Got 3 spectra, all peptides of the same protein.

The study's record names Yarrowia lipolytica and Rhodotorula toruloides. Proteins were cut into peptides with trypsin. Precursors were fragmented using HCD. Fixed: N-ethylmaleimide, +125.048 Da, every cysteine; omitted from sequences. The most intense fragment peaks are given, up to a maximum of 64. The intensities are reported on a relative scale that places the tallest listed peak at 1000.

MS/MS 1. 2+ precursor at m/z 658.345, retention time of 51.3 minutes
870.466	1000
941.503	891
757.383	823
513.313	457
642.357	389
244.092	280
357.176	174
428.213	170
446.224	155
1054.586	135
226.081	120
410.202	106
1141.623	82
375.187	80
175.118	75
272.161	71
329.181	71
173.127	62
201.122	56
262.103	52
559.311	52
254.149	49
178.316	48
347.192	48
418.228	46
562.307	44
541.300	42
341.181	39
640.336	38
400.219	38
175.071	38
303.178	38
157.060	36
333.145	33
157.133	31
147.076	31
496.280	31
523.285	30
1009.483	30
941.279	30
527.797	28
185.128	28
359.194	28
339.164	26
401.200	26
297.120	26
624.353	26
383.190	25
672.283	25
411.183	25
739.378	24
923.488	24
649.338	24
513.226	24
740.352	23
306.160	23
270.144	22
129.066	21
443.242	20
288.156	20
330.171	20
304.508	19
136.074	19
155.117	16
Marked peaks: 147.076 is a(2), 157.060 is b(2)-H2O, 157.133 is LA-CO internal, 173.127 is SL-CO internal, 175.071 is b(2), 175.118 is y(1), 185.128 is LA internal, 201.122 is SL internal, 244.092 is b(3)-H2O, 254.149 is SLA-H2O internal, 262.103 is b(3), 270.144 is SSL-H2O internal, 272.161 is SLA internal, 288.156 is SSL internal, 303.178 is y(2), 347.192 is a(4), 357.176 is b(4)-H2O, 359.194 is SSLA internal, 375.187 is b(4), 418.228 is a(5), 428.213 is b(5)-H2O, 446.224 is b(5), 513.313 is y(4), 527.797 is y(9)++, 541.300 is b(6)-H2O, 559.311 is b(6), 562.307 is y(10)-H2O++, 642.357 is y(5), 649.338 is parent-H2O++, 739.378 is y(6)-H2O, 740.352 is y(6)-NH3, 757.383 is y(6), 870.466 is y(7), 923.488 is y(8)-H2O, 941.503 is y(8), 1054.586 is y(9), 1141.623 is y(10)
Match: SSSLALDEPLQR 99%

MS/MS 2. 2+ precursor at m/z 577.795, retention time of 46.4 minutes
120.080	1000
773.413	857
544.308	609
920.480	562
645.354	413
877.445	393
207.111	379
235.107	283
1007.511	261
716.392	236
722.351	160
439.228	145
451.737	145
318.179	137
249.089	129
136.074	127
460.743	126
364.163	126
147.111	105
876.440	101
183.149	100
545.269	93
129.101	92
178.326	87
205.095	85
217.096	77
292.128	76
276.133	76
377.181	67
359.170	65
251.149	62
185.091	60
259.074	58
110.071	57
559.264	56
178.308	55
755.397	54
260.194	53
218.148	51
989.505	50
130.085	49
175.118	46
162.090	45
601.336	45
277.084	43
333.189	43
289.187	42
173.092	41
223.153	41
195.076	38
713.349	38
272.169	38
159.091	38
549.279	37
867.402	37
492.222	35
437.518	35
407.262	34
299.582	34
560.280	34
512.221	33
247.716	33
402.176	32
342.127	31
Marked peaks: 120.080 is Imm-F, 129.101 is y(1)-H2O, 130.085 is y(1)-NH3, 147.111 is y(1), 173.092 is AT internal, 185.091 is PS internal, 205.095 is FG internal, 207.111 is a(2), 217.096 is b(2)-H2O, 218.148 is y(2), 235.107 is b(2), 276.133 is FGA internal, 289.187 is y(3), 292.128 is SFG internal, 364.163 is b(3)-H2O, 377.181 is FGAT internal, 451.737 is y(10)-H2O++, 460.743 is y(10)++, 492.222 is b(5)-H2O, 544.308 is y(6), 645.354 is y(7), 716.392 is y(8), 755.397 is y(9)-H2O, 773.413 is y(9), 920.480 is y(10), 989.505 is y(11)-H2O, 1007.511 is y(11)
Match: FSFGATPSAAAK 99%

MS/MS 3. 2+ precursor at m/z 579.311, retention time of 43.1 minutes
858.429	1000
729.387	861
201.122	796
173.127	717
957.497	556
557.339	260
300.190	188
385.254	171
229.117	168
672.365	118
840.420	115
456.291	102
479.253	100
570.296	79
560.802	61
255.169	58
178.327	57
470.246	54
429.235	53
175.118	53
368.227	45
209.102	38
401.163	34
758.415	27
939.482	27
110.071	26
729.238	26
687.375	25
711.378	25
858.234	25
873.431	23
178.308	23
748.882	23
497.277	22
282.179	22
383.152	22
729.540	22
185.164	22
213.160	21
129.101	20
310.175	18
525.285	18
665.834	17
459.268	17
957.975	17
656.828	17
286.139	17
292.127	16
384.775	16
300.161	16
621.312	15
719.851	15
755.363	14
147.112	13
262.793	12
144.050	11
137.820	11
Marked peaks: 173.127 is a(2), 175.118 is y(1), 185.164 is LV-CO internal, 201.122 is b(2), 213.160 is LV internal, 229.117 is VE internal, 282.179 is b(3)-H2O, 286.139 is VEG internal, 300.190 is b(3), 368.227 is y(3)-NH3, 385.254 is y(3), 401.163 is VEGD internal, 429.235 is b(4), 456.291 is y(4), 470.246 is y(9)-H2O++, 479.253 is y(9)++, 557.339 is y(5), 672.365 is y(6), 711.378 is y(7)-H2O, 729.387 is y(7), 840.420 is y(8)-H2O, 858.429 is y(8), 939.482 is y(9)-H2O, 957.497 is y(9)
Match: SLVEGDTAPLR 99%

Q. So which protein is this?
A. BY PROTMAP: gi|472581160|gb|EMS18909.1| nuclear pore complex protein Nup214 [Rhodosporidium toruloides NP11] gi|647402806|emb|CDR49007.1| RHTO0S22e01134g1_1 [Rhodosporidium toruloides] (FGENESH: predicted gene_15.166, A0A0K3CN15, Rhodotorula toruloides).